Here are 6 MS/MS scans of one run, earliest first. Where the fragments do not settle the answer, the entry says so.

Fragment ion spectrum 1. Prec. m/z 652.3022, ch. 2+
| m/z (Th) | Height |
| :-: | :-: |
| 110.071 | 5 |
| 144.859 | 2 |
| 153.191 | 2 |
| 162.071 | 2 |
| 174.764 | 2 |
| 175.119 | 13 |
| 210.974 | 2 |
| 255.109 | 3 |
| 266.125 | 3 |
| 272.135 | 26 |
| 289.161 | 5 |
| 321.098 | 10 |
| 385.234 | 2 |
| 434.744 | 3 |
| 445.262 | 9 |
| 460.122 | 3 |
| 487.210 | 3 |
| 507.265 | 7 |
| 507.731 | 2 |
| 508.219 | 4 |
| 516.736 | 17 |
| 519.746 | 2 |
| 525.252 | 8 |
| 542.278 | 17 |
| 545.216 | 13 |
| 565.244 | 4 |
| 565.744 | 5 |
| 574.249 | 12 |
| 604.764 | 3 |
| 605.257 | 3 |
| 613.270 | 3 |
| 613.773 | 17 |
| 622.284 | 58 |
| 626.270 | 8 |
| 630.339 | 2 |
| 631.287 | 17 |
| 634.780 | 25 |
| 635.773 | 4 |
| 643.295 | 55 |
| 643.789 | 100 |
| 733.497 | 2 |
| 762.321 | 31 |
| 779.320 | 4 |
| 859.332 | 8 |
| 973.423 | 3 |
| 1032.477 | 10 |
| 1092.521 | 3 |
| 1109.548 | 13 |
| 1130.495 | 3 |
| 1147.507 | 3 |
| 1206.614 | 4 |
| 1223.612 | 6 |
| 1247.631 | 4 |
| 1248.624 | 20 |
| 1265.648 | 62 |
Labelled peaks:
y1	175.12
y2	289.16
y3	445.26
y5	630.34
y8^2+	519.75
b2	266.13
b4	507.27
b7	859.33
b8^2+	508.22
b9^2+	565.24
y2-NH3	272.14
y4-NH3	542.28
y6-H2O	779.32
prec-H2O^2+	643.30
prec-NH3^2+	643.79
imm H	110.07
b9^2+ isotope	565.74
First choice: HQLQEANRNR with a calcium ion in place of two protons (+37.947 Da); the site is not settled (confidence 0.90)

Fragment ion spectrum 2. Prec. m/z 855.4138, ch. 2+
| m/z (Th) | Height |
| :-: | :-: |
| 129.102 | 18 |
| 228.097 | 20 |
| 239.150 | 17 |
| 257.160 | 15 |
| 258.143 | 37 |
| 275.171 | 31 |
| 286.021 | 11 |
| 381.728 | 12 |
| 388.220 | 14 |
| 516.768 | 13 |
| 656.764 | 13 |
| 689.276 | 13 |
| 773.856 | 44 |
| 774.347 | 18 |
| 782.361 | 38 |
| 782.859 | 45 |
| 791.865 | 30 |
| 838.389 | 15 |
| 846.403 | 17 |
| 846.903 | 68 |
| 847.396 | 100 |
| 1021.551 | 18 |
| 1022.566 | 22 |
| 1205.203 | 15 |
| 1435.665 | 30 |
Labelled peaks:
y2	275.17
y6	846.40
b2	257.16
b11	1435.67
b12^2+	782.36
y1-H2O	129.10
y2-NH3	258.14
y12-NH3^2+	782.86
b2-H2O	239.15
b7-NH3	847.40
b12-NH3^2+	773.86
prec-NH3^2+	846.90
First choice: KQYLSEN(+0.98)EQWQQK (confidence 0.25) or GTSAEQDNRFSNKQK (confidence 0.25)

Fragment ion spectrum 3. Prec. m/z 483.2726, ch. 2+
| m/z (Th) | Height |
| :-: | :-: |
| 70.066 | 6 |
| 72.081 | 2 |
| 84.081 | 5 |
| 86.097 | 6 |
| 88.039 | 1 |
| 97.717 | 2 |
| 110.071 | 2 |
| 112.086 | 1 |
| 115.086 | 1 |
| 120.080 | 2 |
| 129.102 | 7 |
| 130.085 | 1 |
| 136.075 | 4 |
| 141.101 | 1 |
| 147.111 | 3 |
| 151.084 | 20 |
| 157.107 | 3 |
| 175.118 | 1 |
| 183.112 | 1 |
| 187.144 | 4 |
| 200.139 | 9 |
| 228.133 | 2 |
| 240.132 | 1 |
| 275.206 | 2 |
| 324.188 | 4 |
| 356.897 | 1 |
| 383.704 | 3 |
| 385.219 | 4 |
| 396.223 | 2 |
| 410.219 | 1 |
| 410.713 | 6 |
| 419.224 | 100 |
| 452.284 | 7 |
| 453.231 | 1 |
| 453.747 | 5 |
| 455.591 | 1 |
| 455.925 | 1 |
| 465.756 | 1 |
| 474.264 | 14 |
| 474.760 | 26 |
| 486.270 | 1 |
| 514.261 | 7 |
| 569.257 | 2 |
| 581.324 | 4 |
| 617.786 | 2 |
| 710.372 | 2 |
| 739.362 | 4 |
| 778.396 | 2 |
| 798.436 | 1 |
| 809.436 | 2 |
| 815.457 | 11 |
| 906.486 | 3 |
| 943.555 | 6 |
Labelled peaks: none
First choice: no reliable match

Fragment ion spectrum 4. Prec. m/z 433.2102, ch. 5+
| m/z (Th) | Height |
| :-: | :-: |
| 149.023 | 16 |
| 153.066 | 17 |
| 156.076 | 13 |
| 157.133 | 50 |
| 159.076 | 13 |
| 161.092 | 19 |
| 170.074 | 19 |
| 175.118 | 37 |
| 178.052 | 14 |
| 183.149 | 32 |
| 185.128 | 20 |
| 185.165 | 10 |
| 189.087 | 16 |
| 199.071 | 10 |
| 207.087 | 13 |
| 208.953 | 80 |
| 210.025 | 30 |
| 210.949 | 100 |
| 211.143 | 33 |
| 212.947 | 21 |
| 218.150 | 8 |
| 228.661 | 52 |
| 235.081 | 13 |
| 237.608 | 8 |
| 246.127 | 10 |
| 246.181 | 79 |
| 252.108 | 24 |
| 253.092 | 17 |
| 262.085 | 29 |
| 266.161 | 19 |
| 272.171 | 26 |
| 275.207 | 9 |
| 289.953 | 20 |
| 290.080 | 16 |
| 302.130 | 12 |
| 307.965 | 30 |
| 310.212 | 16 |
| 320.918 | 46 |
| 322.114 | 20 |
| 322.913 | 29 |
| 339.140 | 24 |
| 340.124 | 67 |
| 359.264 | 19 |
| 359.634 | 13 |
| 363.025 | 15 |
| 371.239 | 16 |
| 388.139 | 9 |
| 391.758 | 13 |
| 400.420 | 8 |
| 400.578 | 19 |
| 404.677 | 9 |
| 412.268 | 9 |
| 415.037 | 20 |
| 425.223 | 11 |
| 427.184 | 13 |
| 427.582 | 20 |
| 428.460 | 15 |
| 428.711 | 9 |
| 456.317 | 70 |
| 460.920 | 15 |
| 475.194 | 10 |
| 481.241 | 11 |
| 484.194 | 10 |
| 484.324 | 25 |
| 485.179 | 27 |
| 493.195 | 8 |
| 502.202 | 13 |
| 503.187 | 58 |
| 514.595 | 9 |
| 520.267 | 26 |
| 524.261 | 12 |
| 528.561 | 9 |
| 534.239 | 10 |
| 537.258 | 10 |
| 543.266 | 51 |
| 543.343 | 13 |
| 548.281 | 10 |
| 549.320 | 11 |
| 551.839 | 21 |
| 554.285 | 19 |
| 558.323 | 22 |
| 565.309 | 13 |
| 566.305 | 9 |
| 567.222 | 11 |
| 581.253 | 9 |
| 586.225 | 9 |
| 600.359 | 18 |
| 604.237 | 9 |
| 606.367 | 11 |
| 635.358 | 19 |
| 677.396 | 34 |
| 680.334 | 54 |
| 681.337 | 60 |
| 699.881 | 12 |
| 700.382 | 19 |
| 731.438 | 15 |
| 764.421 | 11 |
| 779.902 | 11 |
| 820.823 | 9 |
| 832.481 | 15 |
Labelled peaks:
y2	246.18
y3	359.26
y4	456.32
y4^2+	228.66
y5	543.34
y7	731.44
y8	832.48
y10^2+	549.32
y12^2+	635.36
y13^2+	699.88
y14^2+	779.90
y14^3+	520.27
b2	253.09
b3	340.12
b4	503.19
b5	604.24
b2-H2O	235.08
b3-H2O	322.11
b4-H2O	485.18
b5-H2O	586.23
a4	475.19
int PIV	310.21
y13^2+ isotope	700.38
First choice: HN(+0.98)SYTC(+57.02)EATHKTSTSPIVK (confidence 0.85)

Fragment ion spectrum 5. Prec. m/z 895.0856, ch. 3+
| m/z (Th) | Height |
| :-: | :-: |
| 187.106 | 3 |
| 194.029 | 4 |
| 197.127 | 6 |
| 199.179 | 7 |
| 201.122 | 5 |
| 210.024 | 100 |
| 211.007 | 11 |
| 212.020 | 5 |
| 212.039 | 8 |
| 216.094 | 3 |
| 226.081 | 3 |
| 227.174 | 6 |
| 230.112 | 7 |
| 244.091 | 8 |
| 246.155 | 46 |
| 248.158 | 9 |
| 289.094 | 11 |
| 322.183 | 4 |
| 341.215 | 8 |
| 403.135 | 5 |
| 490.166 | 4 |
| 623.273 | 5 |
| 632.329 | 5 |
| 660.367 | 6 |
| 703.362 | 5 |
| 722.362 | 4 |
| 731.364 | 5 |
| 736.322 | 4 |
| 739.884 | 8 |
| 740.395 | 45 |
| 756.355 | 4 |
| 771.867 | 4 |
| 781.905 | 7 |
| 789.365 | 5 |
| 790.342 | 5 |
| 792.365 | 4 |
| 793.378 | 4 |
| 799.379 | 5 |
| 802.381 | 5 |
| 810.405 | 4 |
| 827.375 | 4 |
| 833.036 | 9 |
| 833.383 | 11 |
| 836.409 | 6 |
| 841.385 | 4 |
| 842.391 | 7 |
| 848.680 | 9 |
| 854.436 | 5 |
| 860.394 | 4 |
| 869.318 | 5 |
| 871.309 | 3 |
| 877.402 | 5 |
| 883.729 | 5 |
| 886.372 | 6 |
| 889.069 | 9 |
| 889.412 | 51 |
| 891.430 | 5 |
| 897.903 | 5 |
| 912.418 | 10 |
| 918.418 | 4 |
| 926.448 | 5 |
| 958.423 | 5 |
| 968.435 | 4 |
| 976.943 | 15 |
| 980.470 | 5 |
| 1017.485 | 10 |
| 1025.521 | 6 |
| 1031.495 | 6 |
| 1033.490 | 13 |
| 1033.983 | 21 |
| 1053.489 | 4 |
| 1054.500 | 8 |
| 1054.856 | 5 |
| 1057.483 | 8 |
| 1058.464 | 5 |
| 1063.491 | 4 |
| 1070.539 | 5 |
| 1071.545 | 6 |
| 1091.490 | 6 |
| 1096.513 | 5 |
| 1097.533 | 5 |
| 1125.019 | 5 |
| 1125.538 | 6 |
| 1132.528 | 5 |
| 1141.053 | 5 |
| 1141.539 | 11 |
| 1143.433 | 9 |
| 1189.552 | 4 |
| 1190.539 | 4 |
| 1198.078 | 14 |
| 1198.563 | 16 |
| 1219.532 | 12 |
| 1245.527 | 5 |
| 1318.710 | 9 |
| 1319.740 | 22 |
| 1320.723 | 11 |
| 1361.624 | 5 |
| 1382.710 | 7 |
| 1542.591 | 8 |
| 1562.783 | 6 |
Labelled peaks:
y2	246.16
y6	632.33
y7	703.36
y10	1017.49
y16^2+	841.39
y18^2+	912.42
y19^2+	976.94
y20^2+	1033.49
y21^2+	1097.53
y22^2+	1141.05
y23^2+	1198.08
b2	289.09
b3	403.14
b4	490.17
b6	731.36
b7	860.39
b16^2+	897.90
b23^2+	1219.53
y4-NH3^2+	216.09
y19-NH3^2+	968.44
y22-NH3^2+	1132.53
y23-NH3^2+	1189.55
b7-H2O	842.39
prec-H2O^3+	889.07
prec-NH3^3+	889.41
First choice: C(+57.02)QNSKLEAAVAQSEQQGEAALSDAR plus a sodium ion in place of a proton (+21.982 Da), site not determined (confidence 0.90)

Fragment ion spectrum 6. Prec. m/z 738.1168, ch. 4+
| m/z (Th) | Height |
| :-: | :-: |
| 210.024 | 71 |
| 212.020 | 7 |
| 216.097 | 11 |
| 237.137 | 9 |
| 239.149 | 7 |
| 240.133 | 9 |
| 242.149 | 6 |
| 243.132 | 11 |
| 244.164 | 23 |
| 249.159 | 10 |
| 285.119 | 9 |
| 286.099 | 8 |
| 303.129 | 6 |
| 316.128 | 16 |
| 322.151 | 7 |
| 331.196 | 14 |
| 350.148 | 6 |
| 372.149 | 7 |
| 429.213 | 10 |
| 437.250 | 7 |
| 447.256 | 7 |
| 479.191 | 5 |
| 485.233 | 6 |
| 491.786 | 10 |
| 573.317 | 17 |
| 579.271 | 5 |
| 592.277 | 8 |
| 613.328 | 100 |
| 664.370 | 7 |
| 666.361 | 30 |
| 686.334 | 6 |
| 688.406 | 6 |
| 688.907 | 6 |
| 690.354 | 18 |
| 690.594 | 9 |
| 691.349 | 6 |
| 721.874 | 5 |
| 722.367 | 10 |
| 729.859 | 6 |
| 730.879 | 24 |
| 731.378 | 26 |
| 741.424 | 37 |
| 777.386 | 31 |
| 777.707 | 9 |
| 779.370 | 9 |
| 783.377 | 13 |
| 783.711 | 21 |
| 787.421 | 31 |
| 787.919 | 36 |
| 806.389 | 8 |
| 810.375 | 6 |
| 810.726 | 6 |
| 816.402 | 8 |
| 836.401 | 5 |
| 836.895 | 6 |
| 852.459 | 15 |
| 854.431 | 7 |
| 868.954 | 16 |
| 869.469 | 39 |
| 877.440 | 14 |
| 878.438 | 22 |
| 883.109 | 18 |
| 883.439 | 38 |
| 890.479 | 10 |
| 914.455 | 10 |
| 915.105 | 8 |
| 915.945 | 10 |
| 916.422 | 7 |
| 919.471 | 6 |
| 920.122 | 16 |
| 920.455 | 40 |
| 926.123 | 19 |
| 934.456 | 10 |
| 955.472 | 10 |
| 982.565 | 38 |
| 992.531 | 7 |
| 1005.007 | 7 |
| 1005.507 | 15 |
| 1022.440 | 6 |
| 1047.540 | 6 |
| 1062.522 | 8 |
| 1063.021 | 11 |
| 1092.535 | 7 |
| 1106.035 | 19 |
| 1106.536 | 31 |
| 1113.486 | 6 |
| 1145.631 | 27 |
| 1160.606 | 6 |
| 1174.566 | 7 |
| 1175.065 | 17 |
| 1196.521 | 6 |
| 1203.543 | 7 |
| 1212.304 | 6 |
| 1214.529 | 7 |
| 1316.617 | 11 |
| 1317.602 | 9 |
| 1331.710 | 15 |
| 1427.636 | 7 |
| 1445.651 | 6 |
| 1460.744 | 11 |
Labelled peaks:
y2	244.16
y3	331.20
y6	613.33
y7	741.42
y9	982.57
y9^2+	491.79
y10	1145.63
y10^2+	573.32
y11	1331.71
y11^2+	666.36
y12	1460.74
y12^2+	730.88
y13^2+	787.42
y14^2+	868.95
y15^2+	919.47
y17^2+	1005.01
y18^2+	1062.52
y19^2+	1106.04
y20^2+	1174.57
y20^3+	783.38
y21^3+	816.40
y23^3+	883.11
b3	303.13
y8-NH3	852.46
y12-H2O^2+	721.87
y12-NH3^2+	722.37
b3-H2O	285.12
b3-NH3	286.10
b4-H2O	372.15
b5-H2O	485.23
b12-NH3	1196.52
int SQ	216.10
int LQ	242.15
int LE	243.13
int EW	316.13
int WY-CO	322.15
int WY	350.15
int LEW	429.21
int SIVH	437.25
int EWY	479.19
int YLEW	592.28
y12^2+ isotope	731.38
y20^3+ isotope	783.71
y13^2+ isotope	787.92
y23^3+ isotope	883.44
y17^2+ isotope	1005.51
y18^2+ isotope	1063.02
y19^2+ isotope	1106.54
y20^2+ isotope	1175.07
First choice: SSQSIVHSN(+0.98)GNTYLEWYLQKPGQSPK (confidence 0.85) or SSQSIVHSNGN(+0.98)TYLEWYLQKPGQSPK (confidence 0.10)

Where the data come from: The study covers Homo sapiens and Mus musculus. Proteins were subjected to digestion with trypsin. The data come from Q Exactive.